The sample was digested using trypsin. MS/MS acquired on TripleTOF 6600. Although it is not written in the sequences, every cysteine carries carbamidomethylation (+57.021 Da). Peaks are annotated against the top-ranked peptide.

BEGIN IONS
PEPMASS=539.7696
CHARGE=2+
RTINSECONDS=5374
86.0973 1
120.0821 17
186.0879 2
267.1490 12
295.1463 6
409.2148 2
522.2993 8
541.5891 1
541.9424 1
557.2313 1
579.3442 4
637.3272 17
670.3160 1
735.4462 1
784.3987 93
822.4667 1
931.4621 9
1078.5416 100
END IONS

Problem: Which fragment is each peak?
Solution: 409.2148 [y3 +YAR], 522.2993 [y4 +L], 637.3272 [y5 +D], 784.3987 [y6 +F], 931.4621 [y7 +F], 295.1463 [b2 +FF], 557.2313 [b4 +FD], 670.3160 [b5 +L], 267.1490 [a2], 86.0973 [immonium L/I], 120.0821 [immonium F]

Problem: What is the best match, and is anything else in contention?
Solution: {"FFFDLYAR": "almost certain, 99%"}

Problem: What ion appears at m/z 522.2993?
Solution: Ion y4 is the peak at m/z 522.2993: the last 4 residues (LYAR), charge 1+.

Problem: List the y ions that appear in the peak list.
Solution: y3, y4, y5, y6 and y7.

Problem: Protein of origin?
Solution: Oligopeptidase A (prlC, A0ACD4XTX8), residues 424 to 431; the same sequence is also encoded elsewhere (other genes: 26).